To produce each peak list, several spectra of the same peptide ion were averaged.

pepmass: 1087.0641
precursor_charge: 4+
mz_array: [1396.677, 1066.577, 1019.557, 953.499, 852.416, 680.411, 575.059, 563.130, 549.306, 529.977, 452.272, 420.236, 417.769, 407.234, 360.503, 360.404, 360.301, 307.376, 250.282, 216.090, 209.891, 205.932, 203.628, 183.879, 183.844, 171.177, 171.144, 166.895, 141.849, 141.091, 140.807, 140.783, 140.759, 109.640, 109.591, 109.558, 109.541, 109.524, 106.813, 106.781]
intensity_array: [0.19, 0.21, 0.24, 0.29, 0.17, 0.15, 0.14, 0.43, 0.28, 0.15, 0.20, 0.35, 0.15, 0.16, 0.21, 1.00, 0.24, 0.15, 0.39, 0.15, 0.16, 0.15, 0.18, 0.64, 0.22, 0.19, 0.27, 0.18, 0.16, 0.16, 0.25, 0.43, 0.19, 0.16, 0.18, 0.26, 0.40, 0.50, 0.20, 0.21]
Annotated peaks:
mz,ion
452.272,b1
680.411,b3
852.416,b5
953.499,b6
1019.557,y7
1066.577,b7
1396.677,b11
Likeliest peptide: [iTRAQ8plex]-FVEGDTITGGDLYATVFENTLMNHLVALPPDAMGK[iTRAQ8plex]
Estimated confidence: 0.60

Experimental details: organism=Arabidopsis thaliana. Ions fragmented via HCD.